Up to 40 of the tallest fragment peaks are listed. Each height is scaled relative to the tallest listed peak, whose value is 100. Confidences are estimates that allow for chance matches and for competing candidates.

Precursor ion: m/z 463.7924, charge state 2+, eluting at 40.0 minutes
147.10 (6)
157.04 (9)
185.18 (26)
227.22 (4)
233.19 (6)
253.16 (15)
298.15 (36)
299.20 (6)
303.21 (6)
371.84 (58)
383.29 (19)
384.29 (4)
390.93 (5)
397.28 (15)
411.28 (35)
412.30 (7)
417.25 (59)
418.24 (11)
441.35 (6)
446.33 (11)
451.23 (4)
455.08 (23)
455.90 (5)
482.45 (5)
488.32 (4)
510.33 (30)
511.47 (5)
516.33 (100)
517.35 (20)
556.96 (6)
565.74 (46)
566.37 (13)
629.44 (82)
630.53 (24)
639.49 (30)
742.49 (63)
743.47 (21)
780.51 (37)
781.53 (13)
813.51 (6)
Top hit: IAILVNRQ, 99%
Modified residues: none; Theoretical neutral mass: 925.5709 Da; Explained intensity: 80%; Bond coverage: 7 of 7; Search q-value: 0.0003; Source protein: Uncharacterized protein (BN1095_340104, A0A031WFX4); Location: 144-151; Precursor neutral mass: 925.570 Da; Order not fixed by the main ion series: none
Peak annotations: {"516.33": "y4", "629.44": "y5", "742.49": "y6", "417.25": "y3", "371.84": "y6++", "780.51": "b7", "298.15": "b3", "411.28": "b4", "510.33": "b5", "185.18": "b2", "630.53": "y5 isotope", "455.08": "precursor-H2O++", "743.47": "y6 isotope", "517.35": "y4 isotope", "383.29": "a4", "781.53": "b7 isotope", "418.24": "y3 isotope", "157.04": "a2", "412.30": "b4 isotope", "147.10": "y1", "303.21": "y2", "813.51": "y7", "390.93": "b7++", "511.47": "b5 isotope", "482.45": "a5"}

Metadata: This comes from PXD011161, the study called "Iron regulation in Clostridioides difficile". Species of origin: Clostridioides difficile 050-P50-2011. Cells lysed by sonication in urea/thiourea/CHAPS buffer, acetone precipitation, SDS-PAGE with lanes cut into 10 slices, in-gel trypsin digestion; nanoLC (self-packed C18, 80 min acetic acid/acetonitrile gradient) on an Orbitrap Elite. Digestion protease: trypsin. The fragmentation method was CID, and the measurements were made on LTQ Orbitrap Elite. Fragment m/z values are accurate only to about 0.5.